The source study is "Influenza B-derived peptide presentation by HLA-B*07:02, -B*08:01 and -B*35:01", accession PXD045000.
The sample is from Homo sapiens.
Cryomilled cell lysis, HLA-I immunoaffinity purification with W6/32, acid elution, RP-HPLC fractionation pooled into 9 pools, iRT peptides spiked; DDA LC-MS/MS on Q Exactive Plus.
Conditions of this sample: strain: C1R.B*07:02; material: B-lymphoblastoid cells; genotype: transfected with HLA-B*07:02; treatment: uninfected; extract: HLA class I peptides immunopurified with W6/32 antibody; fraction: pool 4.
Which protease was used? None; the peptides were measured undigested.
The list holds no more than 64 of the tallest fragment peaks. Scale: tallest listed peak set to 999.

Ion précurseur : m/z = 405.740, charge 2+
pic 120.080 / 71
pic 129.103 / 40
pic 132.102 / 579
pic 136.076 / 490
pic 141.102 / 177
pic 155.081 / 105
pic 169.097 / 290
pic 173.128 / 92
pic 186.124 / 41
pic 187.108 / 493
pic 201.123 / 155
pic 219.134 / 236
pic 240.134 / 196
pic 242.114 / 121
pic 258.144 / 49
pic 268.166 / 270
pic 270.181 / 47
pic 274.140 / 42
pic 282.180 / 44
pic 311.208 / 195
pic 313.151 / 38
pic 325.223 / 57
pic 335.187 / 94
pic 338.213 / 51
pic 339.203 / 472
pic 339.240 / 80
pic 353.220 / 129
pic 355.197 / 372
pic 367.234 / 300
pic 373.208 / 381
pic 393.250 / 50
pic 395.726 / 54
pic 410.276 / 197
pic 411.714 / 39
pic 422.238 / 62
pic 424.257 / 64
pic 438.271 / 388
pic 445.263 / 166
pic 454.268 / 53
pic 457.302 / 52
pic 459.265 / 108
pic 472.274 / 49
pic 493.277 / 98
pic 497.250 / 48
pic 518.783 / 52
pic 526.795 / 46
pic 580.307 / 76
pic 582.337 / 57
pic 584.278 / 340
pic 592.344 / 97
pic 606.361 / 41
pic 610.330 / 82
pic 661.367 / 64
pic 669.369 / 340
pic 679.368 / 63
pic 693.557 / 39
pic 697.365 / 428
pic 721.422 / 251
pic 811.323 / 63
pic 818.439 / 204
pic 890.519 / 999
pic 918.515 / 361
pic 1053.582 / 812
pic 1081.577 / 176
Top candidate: APAVVPGSL (99%)
Mods: none; Formula: C37H63N9O11; Theoretical neutral mass: 809.4647 Da; Backbone bonds with an ion: 6 of 8; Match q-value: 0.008; From protein: Protein SEC13 homolog (SEC13, P55735); Position in protein: 159-167; Species: Homo sapiens; Measured neutral mass: 809.465 Da; Residues whose order the peaks leave open: A1-P2, P6-G7
Fragment matches: 132.102 y1, 141.102 a2, 169.097 b2, 201.123 y2-H2O, 219.134 y2, 240.134 b3, 242.114 int. PGS, 258.144 y3-H2O, 268.166 int. PAV, 270.181 int. AVV, 311.208 a4, 339.203 b4, 353.220 int. VVPG, 355.197 y4-H2O, 367.234 int. PAVV, 373.208 y4, 410.276 a5, 438.271 b5, 454.268 y5-H2O, 472.274 y5, 592.344 b7, 661.367 b8-H2O, 721.422 y8-H2O